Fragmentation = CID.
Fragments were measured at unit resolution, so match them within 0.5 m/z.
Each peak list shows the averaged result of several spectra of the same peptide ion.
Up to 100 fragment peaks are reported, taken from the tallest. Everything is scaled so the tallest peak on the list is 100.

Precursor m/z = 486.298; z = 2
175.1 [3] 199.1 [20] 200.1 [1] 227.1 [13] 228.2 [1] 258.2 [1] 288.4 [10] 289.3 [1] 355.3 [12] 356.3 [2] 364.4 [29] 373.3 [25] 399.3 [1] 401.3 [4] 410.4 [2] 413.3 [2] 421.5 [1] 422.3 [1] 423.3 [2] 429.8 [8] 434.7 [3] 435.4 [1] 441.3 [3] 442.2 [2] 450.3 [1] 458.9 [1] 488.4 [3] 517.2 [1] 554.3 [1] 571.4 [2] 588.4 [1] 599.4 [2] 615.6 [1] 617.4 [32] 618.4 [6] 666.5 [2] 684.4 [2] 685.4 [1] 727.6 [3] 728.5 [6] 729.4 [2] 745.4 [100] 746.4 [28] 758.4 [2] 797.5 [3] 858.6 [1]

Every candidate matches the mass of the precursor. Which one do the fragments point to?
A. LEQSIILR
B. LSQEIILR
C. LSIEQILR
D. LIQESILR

The peptide is LIQESILR (D).

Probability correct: 0.99
Labelled peaks: 175.1 y1 | 199.1 a2 | 227.1 b2 | 288.4 y2 | 355.3 b3 | 356.3 b3 13C | 364.4 y6-H2O^2 | 373.3 y6^2 | 401.3 y3 | 429.8 y7^2 | 488.4 y4 | 617.4 y5 | 618.4 y5 13C | 684.4 b6 | 728.5 y6-NH3 | 729.4 y6-NH3 13C | 745.4 y6 | 746.4 y6 13C | 797.5 b7